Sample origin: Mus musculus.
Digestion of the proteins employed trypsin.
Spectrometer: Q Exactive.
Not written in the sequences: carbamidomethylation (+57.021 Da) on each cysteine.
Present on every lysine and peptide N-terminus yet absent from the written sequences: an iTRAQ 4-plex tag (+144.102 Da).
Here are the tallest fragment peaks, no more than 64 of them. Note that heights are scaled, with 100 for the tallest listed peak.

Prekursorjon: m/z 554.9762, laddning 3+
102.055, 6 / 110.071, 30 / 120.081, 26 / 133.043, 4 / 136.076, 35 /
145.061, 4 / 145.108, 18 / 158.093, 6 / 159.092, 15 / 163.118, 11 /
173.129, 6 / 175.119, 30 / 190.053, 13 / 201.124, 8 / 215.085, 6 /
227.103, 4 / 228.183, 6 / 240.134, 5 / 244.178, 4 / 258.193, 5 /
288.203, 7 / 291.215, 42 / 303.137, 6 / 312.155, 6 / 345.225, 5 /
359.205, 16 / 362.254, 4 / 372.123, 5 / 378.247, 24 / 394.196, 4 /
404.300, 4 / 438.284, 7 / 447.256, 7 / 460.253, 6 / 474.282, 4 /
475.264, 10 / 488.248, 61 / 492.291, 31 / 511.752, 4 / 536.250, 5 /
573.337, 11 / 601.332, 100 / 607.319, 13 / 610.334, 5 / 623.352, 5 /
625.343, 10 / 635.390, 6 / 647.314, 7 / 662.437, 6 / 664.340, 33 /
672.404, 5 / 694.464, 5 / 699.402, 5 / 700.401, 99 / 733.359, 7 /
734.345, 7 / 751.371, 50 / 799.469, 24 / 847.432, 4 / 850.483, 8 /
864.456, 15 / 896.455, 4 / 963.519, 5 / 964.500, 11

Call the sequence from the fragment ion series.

The precursor has m/z 554.9762 and charge 3+, which gives a neutral mass of 1661.907 Da.

y-ion series, C-terminus onward, starting at 19.018 (water plus a proton):
y1 291.215: +272.197 = K(+144.10)
y2 378.247: +87.032 = S
y3 492.291: +114.044 = N
y4 607.319: +115.028 = D
y5 664.340: +57.021 = G
y6 751.371: +87.031 = S
y7 864.456: +113.085 = L/I
y8 963.519: +99.063 = V
Taking the last y ion from MH+ leaves 699.40 = residues not identified by this step

With a proton (1.007) as the starting point, the b ladder from the N-terminus reads:
b1 244.178: +243.171 = V with the terminal +144.10
b2 359.205: +115.027 = D
b3 488.248: +129.043 = E
b4 601.332: +113.084 = L/I
b5 700.401: +99.069 = V
b6 799.469: +99.068 = V

VDEIVVLSGDNSK, calculated mass 1661.908 Da, is the peptide that was matched. The ladders do not distinguish L from I.

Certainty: confident
Identified fragments:
102.06 E immonium
145.06 int. SG
145.11 cleaved tag
173.13 int. LS-CO
201.12 int. LS
244.18 b1+
291.22 y1+
359.21 b2+
378.25 y2+
460.25 a3+
474.28 y3-H2O+
475.26 y3-NH3+
488.25 b3+
492.29 y3+
573.34 a4+
601.33 b4+
607.32 y4+
647.31 y5-NH3+
664.34 y5+
672.40 a5+
700.40 b5+
733.36 y6-H2O+
734.35 y6-NH3+
751.37 y6+
799.47 b6+
847.43 y7-NH3+
864.46 y7+
963.52 y8+